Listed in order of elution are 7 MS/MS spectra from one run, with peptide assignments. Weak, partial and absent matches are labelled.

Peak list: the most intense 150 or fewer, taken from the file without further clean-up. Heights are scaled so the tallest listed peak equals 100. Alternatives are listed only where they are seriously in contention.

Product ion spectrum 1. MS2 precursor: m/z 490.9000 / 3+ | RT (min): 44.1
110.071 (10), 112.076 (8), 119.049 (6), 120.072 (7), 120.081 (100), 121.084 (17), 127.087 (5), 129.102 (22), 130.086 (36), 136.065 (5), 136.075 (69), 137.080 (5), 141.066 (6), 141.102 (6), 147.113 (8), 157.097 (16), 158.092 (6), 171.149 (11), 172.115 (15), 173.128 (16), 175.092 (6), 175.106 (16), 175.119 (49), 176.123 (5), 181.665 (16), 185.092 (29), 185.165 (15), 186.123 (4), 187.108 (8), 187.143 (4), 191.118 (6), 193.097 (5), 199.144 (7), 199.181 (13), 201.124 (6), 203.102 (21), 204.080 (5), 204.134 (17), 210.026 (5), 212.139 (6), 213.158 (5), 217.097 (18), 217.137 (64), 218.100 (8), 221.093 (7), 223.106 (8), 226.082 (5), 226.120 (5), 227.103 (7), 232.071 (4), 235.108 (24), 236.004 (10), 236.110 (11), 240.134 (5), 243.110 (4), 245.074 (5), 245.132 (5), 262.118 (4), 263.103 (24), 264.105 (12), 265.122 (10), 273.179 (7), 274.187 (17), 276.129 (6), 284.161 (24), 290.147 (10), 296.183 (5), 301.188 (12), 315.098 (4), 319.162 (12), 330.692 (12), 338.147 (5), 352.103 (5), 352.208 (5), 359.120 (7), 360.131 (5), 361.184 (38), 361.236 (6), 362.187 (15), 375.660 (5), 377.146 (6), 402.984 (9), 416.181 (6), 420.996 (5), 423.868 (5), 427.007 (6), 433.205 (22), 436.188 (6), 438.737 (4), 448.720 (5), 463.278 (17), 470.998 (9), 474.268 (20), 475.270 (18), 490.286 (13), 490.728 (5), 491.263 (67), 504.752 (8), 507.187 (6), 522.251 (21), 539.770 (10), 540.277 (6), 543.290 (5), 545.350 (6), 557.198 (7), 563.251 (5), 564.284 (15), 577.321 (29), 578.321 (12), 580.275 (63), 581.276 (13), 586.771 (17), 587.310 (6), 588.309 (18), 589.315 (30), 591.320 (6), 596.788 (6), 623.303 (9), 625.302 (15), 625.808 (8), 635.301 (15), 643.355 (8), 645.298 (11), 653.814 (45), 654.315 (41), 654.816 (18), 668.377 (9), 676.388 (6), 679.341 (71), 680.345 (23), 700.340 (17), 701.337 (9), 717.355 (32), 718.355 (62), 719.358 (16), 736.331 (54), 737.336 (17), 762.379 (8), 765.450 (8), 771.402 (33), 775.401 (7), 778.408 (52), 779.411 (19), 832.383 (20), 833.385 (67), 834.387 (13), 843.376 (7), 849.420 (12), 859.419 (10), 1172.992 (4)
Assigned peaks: [(175.12, "y1 +R"), (545.35, "y4 +TLR"), (273.18, "y4++"), (330.69, "y5++ +D"), (775.40, "y6 +D"), (438.74, "y7++ +T"), (539.77, "y9++ +AM"), (596.79, "y10++ +N"), (625.30, "y11++ +G"), (653.81, "y12++ +G"), (221.09, "b2 +YG"), (158.09, "y1-NH3"), (643.36, "y5-NH3"), (859.42, "y7-NH3"), (645.30, "y12-NH3++"), (193.10, "a2"), (136.08, "Imm-Y"), (137.08, "Imm-Y M+1"), (176.12, "y1 M+1"), (540.28, "y9++ M+1"), (625.81, "y11++ M+1"), (654.32, "y12++ M+1"), (654.82, "y12++ M+2")]
Leading candidate: YGGNAMTDDTLRR as its M+1 isotope, probability 0.90
Chemical formula: C59H96N20O22S | Backbone bonds with an ion: 9 of 12 | Neutral mass: 1469.678 Da (M+1 peak)

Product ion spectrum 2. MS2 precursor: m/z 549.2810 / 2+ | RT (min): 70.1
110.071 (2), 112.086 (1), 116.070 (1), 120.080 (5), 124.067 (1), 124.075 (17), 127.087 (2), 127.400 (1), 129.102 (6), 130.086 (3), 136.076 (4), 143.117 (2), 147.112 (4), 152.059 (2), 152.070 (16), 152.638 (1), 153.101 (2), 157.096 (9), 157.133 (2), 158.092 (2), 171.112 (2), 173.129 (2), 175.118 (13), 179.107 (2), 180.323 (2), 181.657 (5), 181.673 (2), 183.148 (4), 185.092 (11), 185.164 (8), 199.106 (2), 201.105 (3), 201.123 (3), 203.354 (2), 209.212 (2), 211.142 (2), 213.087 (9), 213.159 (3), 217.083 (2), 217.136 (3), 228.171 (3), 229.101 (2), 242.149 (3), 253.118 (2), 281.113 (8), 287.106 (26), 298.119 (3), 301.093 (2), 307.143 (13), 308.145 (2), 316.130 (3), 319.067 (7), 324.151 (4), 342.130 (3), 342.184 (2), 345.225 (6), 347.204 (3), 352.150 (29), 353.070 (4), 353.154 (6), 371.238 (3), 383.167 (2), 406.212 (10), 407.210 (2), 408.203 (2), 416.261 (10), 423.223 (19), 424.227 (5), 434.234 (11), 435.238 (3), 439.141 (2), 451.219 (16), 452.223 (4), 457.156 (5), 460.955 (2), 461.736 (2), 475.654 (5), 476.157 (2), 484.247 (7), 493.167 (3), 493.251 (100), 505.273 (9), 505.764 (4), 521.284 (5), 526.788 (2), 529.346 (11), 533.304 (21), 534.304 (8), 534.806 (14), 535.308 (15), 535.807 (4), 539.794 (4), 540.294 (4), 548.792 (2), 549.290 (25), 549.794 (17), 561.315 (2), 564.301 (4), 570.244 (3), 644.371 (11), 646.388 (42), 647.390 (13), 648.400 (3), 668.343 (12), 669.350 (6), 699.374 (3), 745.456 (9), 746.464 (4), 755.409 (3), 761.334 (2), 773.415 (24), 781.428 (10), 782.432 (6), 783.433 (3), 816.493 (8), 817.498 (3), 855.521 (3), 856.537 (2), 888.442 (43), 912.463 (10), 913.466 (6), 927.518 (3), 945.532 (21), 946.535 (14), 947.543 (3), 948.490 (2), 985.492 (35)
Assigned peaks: [(147.11, "y1 +K"), (307.14, "y2 +C[Carbamidomethyl]"), (406.21, "y3 +V"), (505.27, "y4 +V"), (668.34, "y5 +Y"), (781.43, "y6 +L"), (912.46, "y7 +M"), (185.09, "b2 +SP"), (316.13, "b3 +M"), (129.10, "y1-H2O"), (130.09, "y1-NH3"), (298.12, "b3-H2O"), (157.10, "a2"), (136.08, "Imm-Y"), (308.15, "y2 M+1"), (669.35, "y5 M+1"), (782.43, "y6 M+1"), (783.43, "y6 M+2"), (913.47, "y7 M+1")]
Leading candidate: SPMLYVVC[Carbamidomethyl]K as its M+1 isotope, probability 0.90
Chemical formula: C49H81N11O13S2 | Backbone bonds with an ion: 7 of 8 | Neutral mass: 1096.547 Da (M+1 peak)

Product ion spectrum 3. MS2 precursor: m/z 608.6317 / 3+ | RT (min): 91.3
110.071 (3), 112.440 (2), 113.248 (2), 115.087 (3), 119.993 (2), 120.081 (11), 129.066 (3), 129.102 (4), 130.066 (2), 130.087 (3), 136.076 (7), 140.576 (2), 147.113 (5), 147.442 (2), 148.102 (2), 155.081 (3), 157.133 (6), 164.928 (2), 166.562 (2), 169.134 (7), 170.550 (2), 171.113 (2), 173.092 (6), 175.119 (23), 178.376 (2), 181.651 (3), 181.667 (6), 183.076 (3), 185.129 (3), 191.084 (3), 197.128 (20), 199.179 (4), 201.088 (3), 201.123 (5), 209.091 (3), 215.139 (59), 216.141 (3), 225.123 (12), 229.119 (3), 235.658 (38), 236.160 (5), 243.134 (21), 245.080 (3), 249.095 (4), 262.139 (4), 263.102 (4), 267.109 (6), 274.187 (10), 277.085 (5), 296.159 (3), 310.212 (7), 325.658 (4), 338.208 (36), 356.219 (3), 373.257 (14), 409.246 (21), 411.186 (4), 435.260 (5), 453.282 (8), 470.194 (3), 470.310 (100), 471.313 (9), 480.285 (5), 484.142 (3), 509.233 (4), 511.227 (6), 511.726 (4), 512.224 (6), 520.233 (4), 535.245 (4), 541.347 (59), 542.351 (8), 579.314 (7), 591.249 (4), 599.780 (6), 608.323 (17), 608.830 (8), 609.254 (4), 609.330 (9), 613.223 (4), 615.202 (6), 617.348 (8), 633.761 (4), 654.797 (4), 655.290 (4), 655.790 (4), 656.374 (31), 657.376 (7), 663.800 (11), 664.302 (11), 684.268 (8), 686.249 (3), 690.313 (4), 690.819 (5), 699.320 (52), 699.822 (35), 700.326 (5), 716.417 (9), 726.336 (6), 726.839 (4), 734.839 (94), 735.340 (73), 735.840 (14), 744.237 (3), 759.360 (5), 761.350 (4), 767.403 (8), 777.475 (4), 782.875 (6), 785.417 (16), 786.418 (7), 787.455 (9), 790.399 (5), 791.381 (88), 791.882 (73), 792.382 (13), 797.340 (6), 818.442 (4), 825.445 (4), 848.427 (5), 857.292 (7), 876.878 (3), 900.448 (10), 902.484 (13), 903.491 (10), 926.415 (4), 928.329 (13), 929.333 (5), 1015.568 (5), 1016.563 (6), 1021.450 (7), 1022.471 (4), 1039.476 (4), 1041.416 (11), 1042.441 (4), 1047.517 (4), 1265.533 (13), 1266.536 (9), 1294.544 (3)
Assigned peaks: [(175.12, "y1 +R"), (274.19, "y2 +V"), (373.26, "y3 +V"), (470.31, "y4 +P"), (235.66, "y4++"), (541.35, "y5 +A"), (656.37, "y6 +D"), (785.42, "y7 +E"), (900.45, "y8 +D"), (1047.52, "y9 +F"), (663.80, "y11++ +QE[Cation:Na]"), (699.32, "y12++ +A"), (734.84, "y13++ +A"), (791.38, "y14++ +L"), (243.13, "b2 +EL"), (356.22, "b3 +L"), (1039.48, "b9"), (453.28, "y4-NH3"), (767.40, "y7-H2O"), (654.80, "y11-H2O++"), (655.29, "y11-NH3++"), (690.31, "y12-H2O++"), (782.88, "y14-NH3++"), (225.12, "b2-H2O"), (338.21, "b3-H2O"), (409.25, "b4-H2O"), (480.29, "b5-H2O"), (759.36, "b7-H2O"), (1265.53, "b11-H2O"), (215.14, "a2"), (157.13, "internal-LA-CO"), (169.13, "internal-PV-CO"), (185.13, "internal-LA"), (197.13, "internal-PV"), (263.10, "internal-FD"), (120.08, "Imm-F"), (216.14, "a2 M+1"), (236.16, "y4++ M+1"), (471.31, "y4 M+1"), (542.35, "y5 M+1"), (655.79, "y11-NH3++ M+1"), (657.38, "y6 M+1"), (664.30, "y11++ M+1"), (690.82, "y12-H2O++ M+1"), (699.82, "y12++ M+1"), (700.33, "y12++ M+2"), (735.34, "y13++ M+1"), (735.84, "y13++ M+2"), (786.42, "y7 M+1"), (791.88, "y14++ M+1"), (792.38, "y14++ M+2"), (1266.54, "b11-H2O M+1")]
Leading candidate: ELLAAQEFDEDAPVVR plus a sodium ion in place of a proton (+21.982 Da), site not determined, probability 0.90
Neutral mass: 1822.873 Da

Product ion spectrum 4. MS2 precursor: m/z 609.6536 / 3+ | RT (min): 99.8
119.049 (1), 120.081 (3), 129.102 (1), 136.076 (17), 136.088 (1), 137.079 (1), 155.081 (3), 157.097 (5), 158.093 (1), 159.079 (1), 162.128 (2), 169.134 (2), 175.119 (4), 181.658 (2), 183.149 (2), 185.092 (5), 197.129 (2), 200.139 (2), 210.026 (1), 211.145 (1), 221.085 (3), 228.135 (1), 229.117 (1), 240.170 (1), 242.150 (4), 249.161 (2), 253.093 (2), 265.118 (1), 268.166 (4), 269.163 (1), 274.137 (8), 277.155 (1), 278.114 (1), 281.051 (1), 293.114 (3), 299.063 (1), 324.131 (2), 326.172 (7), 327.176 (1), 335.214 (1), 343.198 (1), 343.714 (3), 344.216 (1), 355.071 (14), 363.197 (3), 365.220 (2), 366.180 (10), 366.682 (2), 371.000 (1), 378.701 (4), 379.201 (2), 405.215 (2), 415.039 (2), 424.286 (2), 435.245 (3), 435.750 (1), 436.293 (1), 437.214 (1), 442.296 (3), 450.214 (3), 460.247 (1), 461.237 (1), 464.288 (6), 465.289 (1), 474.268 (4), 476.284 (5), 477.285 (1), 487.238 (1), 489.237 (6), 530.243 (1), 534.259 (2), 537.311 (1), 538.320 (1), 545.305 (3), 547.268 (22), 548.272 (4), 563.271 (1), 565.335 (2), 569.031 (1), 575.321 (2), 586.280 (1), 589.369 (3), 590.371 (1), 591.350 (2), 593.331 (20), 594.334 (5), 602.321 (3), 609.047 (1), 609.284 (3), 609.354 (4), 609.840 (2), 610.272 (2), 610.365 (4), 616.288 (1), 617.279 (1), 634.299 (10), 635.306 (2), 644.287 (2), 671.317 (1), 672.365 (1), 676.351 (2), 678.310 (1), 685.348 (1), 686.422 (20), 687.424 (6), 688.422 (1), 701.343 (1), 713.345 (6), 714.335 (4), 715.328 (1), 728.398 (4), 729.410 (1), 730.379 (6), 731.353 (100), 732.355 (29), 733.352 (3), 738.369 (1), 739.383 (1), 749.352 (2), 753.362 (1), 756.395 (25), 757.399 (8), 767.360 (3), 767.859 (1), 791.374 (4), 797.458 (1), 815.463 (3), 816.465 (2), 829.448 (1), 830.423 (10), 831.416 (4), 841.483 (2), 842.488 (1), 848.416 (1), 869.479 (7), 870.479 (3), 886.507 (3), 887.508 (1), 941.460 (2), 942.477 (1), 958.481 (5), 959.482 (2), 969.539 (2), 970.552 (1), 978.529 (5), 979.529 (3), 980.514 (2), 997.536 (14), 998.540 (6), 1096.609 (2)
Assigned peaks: [(175.12, "y1 +R"), (450.21, "y4 +SMG"), (547.27, "y5 +P"), (274.14, "y5++"), (634.30, "y6 +S"), (731.35, "y7 +P"), (366.18, "y7++"), (830.42, "y8 +V"), (958.48, "y9 +Q"), (155.08, "b2 +PG"), (268.17, "b3 +L"), (365.22, "b4 +P"), (464.29, "b5 +V"), (593.33, "b6 +E"), (756.40, "b7 +Y"), (869.48, "b8 +L"), (997.54, "b9 +Q"), (1096.61, "b10 +V"), (158.09, "y1-NH3"), (530.24, "y5-NH3"), (616.29, "y6-H2O"), (617.28, "y6-NH3"), (713.35, "y7-H2O"), (941.46, "y9-NH3"), (575.32, "b6-H2O"), (980.51, "b9-NH3"), (240.17, "a3"), (436.29, "a5"), (565.34, "a6"), (728.40, "a7"), (841.48, "a8"), (969.54, "a9"), (157.10, "internal-PS-CO"), (169.13, "internal-PV-CO"), (183.15, "internal-LP-CO"), (185.09, "internal-PS"), (197.13, "internal-PV"), (200.14, "internal-QV-CO"), (211.15, "internal-LP"), (228.14, "internal-QV"), (229.12, "internal-VE"), (242.15, "internal-LQ"), (249.16, "internal-YL-CO"), (265.12, "internal-EY-CO"), (277.16, "internal-YL"), (293.11, "internal-EY"), (326.17, "internal-PVE"), (405.22, "internal-YLQ"), (489.24, "internal-PVEY"), (534.26, "internal-EYLQ"), (602.32, "internal-PVEYL"), (730.38, "internal-PVEYLQ"), (136.08, "Imm-Y"), (137.08, "Imm-Y M+1"), (327.18, "internal-PVE M+1"), (366.68, "y7++ M+1"), (465.29, "b5 M+1"), (548.27, "y5 M+1"), (594.33, "b6 M+1"), (635.31, "y6 M+1"), (732.36, "y7 M+1"), (733.35, "y7 M+2"), (757.40, "b7 M+1"), (842.49, "a8 M+1"), (870.48, "b8 M+1"), (959.48, "y9 M+1"), (998.54, "b9 M+1")]
Leading candidate: PGLPVEYLQVPSPSMGR, probability 0.99
Chemical formula: C82H131N21O24S | Backbone bonds with an ion: 13 of 16 | Neutral mass: 1825.939 Da

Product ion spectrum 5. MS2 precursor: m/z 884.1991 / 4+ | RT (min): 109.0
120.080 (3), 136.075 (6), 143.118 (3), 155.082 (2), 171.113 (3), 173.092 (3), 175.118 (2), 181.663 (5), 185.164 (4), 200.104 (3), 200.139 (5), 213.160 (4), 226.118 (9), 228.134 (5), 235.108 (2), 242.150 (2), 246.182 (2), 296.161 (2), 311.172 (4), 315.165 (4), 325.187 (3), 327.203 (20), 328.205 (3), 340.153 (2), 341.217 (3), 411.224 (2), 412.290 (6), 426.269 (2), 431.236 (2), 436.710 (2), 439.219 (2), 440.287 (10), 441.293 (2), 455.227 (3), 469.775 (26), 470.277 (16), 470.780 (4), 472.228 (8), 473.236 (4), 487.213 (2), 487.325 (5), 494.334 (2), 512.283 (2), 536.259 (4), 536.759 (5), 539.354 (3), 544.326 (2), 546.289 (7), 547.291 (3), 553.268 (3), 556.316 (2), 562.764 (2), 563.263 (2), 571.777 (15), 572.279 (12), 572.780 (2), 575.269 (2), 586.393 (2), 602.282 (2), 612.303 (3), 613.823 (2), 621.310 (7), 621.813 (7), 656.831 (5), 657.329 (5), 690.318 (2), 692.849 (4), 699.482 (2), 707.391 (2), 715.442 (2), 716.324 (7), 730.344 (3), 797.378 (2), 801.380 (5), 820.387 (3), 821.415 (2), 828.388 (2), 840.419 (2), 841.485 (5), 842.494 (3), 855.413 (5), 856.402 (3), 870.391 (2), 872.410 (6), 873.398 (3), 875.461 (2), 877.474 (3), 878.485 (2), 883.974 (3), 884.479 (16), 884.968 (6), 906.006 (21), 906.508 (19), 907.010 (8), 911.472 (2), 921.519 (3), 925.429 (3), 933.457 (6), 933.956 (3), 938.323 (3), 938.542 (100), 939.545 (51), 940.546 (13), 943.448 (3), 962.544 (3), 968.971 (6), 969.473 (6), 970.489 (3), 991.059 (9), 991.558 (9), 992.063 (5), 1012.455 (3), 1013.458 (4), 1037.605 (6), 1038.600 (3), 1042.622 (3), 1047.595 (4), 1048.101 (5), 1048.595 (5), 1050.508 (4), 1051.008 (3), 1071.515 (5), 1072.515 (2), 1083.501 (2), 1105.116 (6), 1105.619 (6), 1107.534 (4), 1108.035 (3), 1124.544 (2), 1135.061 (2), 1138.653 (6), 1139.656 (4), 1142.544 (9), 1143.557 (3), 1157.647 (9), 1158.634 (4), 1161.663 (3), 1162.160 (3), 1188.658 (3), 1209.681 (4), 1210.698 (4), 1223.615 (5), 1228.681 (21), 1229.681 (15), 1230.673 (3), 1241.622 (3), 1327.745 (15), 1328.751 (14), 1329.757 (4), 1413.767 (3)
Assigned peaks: [(175.12, "y1 +R"), (431.24, "y4 +AAN"), (544.33, "y5 +I"), (841.49, "y8 +PTV"), (938.54, "y9 +P"), (469.78, "y9++"), (1037.61, "y10 +V"), (1138.65, "y11 +T"), (1209.68, "y12 +A"), (173.09, "b2 +AT"), (315.17, "b4 +AA"), (602.28, "b7 +SAE"), (730.34, "b8 +Q"), (801.38, "b9 +A"), (872.41, "b10 +A"), (943.45, "b11 +A"), (1071.52, "b12 +Q"), (1142.54, "b13 +A"), (1241.62, "b14 +V"), (921.52, "y9-NH3"), (155.08, "b2-H2O"), (226.12, "b3-H2O"), (455.23, "b6-H2O"), (925.43, "b11-H2O"), (1124.54, "b13-H2O"), (1223.62, "b14-H2O"), (242.15, "internal-AVA"), (296.16, "internal-PPT"), (136.08, "Imm-Y"), (470.28, "y9++ M+1"), (470.78, "y9++ M+2"), (842.49, "y8 M+1"), (939.55, "y9 M+1"), (940.55, "y9 M+2"), (1038.60, "y10 M+1"), (1072.52, "b12 M+1"), (1139.66, "y11 M+1")]
Leading candidate: ATAASAEQAAAQAVAAANAYESAYAATVPPTVIAANR as its M+1 isotope, probability 0.90
Chemical formula: C152H242N44O53 | Backbone bonds with an ion: 18 of 36 | Neutral mass: 3532.767 Da (M+1 peak)

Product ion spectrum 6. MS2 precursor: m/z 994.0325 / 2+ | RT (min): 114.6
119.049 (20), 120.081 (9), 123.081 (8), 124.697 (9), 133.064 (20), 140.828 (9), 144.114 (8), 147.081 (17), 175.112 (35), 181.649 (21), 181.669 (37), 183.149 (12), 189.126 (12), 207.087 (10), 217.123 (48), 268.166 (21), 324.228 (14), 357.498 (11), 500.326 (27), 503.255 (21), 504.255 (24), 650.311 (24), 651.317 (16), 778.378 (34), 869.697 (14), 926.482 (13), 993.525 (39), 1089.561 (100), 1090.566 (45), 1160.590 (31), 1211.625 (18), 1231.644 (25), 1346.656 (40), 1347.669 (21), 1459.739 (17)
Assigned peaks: [(650.31, "y5"), (778.38, "y7 +GA"), (1089.56, "y10 +PTL"), (1160.59, "y11 +A"), (1231.64, "y12 +A"), (1346.66, "y13 +D"), (1459.74, "y14 +L"), (268.17, "internal-GPL"), (324.23, "internal-PLL"), (120.08, "Imm-F"), (651.32, "y5 M+1"), (1090.57, "y10 M+1"), (1347.67, "y13 M+1")]
Leading candidate: LFGPLLDAAPTLGAGLDW[Dioxidation]K, probability 0.35
Neutral mass: 1986.050 Da

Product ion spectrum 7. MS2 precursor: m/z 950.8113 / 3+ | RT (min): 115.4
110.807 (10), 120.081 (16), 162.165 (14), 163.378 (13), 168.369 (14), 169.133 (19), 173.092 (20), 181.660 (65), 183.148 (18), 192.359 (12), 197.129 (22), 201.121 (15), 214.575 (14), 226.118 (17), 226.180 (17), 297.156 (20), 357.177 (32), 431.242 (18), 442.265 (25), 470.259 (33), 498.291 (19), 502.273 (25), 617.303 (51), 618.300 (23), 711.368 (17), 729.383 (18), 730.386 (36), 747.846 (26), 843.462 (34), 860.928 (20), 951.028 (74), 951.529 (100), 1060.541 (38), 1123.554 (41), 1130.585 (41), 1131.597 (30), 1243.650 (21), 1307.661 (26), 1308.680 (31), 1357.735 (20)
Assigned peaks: [(431.24, "y5"), (502.27, "y6 +A"), (617.30, "y7 +D"), (730.39, "y8 +L"), (843.46, "y9 +I"), (1130.59, "y12 +ASE"), (1243.65, "y13 +L"), (357.18, "b4"), (470.26, "b5 +L"), (442.27, "a5"), (1131.60, "y12 M+1")]
Leading candidate: LADGLPAYGSC[Carbamidomethyl]AGM[Oxidation]ILLASEILDAGAAGR as its M+1 isotope, probability 0.90
Chemical formula: C122H201N33O41S2 | Backbone bonds with an ion: 9 of 28 | Neutral mass: 2849.412 Da (M+1 peak)

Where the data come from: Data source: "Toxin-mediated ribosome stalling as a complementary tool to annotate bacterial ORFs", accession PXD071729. Organism: Mycobacterium tuberculosis H37Rv. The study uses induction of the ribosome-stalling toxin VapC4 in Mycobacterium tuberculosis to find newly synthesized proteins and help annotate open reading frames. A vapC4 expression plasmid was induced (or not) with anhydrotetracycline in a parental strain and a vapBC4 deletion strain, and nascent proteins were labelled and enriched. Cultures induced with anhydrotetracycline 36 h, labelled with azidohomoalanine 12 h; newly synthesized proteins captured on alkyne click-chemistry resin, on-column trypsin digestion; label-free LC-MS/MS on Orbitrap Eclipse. Digestion of the proteins employed trypsin. Instrument for these spectra: Orbitrap Eclipse.